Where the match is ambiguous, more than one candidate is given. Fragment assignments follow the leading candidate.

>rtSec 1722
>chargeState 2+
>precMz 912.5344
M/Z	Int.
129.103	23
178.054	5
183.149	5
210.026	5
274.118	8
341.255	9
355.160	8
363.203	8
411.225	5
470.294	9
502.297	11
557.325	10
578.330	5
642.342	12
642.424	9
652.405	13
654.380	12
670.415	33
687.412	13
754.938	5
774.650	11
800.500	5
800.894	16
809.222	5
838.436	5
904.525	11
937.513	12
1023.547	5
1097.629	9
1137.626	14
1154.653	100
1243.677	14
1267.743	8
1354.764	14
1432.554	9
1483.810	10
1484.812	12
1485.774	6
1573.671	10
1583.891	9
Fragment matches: 502.30 (y5), 687.41 (y6 +K(cam)), 800.50 (y7 +I), 1154.65 (y10 +PQE), 1267.74 (y11 +L), 1354.76 (y12 +S), 1483.81 (y13 +E), 341.26 (b3 +KLV), 470.29 (b4 +E), 557.33 (b5 +S), 670.42 (b6 +L), 129.10 (y1-H2O), 1137.63 (y10-NH3), 652.41 (b6-H2O), 355.16 (int(PQE)), 1484.81 (y13 isotope)
Best match: KLVESLPQEIK(cam)ANVAK, probability 40%
Precursor neutral mass: 1823.054 Da

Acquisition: Sample species: Homo sapiens. Sample conditions: strain: HEK293T; material: cells; treatment: paclitaxel (mitotic arrest); time: mitosis; medium: DMEM with 10% fetal bovine serum; extract: anti-FLAG immunoprecipitation, in-gel digest. The peptides result from digestion with trypsin. Run on Q Exactive HF, fragmented with HCD.